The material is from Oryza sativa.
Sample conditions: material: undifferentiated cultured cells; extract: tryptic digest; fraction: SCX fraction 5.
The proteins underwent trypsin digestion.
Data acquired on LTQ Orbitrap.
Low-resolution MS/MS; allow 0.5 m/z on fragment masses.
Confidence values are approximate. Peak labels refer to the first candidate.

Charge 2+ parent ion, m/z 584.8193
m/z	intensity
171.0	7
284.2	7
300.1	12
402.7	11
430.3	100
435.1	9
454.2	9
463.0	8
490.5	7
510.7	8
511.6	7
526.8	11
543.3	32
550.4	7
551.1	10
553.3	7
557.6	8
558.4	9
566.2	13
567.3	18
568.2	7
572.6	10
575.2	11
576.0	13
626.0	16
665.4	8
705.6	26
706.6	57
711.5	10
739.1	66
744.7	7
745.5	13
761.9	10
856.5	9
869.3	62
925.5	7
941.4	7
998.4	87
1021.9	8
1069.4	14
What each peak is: 171.0 b2; 300.1 b3; 430.3 y3; 435.1 y6²⁺ or a4; 463.0 b4; 543.3 y4; 576.0 prec-H2O²⁺; 626.0 b5; 706.6 y5; 739.1 b6; 869.3 y6; 998.4 y7; 1069.4 y8
Rank 1: VAEYYLPWK (very high, 99%)
Modifications: none
Precursor error: +23.6 ppm
Bonds covered: 6 of 8
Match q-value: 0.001
Measured neutral mass: 1167.624 Da
Stretches of unproven order: P7-K9